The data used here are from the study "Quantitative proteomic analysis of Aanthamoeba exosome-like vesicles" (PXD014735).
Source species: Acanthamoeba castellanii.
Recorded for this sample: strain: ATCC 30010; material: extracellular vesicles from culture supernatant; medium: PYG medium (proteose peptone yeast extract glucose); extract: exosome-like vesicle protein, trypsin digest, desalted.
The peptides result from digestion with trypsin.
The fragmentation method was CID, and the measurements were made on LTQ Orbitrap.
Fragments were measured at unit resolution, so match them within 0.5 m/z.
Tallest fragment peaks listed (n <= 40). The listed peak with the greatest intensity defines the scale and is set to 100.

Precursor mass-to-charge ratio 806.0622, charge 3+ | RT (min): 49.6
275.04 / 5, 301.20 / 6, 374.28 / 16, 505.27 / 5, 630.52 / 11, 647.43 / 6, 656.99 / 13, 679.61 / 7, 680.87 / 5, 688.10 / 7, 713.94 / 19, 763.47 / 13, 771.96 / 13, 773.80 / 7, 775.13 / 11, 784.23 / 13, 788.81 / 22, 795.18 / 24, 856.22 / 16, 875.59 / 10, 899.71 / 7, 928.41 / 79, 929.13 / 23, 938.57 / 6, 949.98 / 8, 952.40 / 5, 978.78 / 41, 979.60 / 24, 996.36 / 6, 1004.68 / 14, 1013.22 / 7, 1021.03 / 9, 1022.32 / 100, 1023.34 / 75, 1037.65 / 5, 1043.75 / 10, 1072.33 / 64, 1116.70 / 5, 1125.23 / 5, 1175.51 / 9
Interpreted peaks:
y5+	630.52
y11++	656.99
y14++ +WVL	856.22
y15++ +S	899.71
y16++ +G	928.41
y17++ +T	978.78
y18++ +S	1022.32
b2+ +C[+57.0215]N	275.04
b3+ +V	374.28
b18++	1043.75
y18-H2O++	1013.22
Ranked matches:
* C[+57.0215]NVSTGSWVLNRPEADLWPSK [secure, 99%]
PTMs: carbamidomethylation on C1; Error: +0.3 ppm; Backbone bonds with an ion: 9 of 20; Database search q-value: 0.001; Neutral mass: 2415.165 Da